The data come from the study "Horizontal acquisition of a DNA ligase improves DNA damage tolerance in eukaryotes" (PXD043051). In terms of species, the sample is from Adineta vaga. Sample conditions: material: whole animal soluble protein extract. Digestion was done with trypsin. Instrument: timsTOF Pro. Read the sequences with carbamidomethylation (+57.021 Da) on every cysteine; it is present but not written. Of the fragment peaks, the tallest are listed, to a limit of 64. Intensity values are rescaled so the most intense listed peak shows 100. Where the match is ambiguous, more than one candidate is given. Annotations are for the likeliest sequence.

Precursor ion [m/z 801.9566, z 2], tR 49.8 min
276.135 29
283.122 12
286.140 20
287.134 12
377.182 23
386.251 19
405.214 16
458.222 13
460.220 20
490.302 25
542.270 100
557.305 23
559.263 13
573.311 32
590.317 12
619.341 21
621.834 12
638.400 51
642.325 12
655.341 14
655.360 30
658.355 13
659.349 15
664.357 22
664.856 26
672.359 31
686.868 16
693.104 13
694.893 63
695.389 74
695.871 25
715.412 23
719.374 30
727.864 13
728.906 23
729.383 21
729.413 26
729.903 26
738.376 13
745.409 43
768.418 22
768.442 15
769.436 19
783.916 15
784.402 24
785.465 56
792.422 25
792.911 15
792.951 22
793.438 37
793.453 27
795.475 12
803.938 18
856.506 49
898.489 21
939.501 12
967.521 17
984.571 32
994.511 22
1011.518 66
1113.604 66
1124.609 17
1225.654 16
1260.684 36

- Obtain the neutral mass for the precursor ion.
  1601.899 Da [(m/z − 1.00728) × 2].

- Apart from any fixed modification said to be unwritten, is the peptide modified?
  No.

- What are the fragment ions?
  y5 at 638.40 | y6 +F at 785.47 | y7 +A at 856.51 | y8 +Q at 984.57 | y9 +E at 1113.60 | y9^2+ at 557.31 | y10 +F at 1260.68 | y11^2+ +K at 694.89 | y12^2+ +T at 745.41 | b4 at 490.30 | b5 +E at 619.34 | b11^2+ at 672.36 | b12^2+ +L at 728.91 | y6-17 at 768.44 | y8-17 at 967.52 | y10-18^2+ at 621.83 | b6-18 at 729.38 | precursor-18^2+ at 792.95 | precursor-17^2+ at 793.44 | int. KFE at 405.21 | y11^2+ M+1 at 695.39 | b12^2+ M+1 at 729.41 | precursor-18^2+ M+1 at 793.45

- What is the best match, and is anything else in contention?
  1) ITKFEQAFLQHLK (0.99)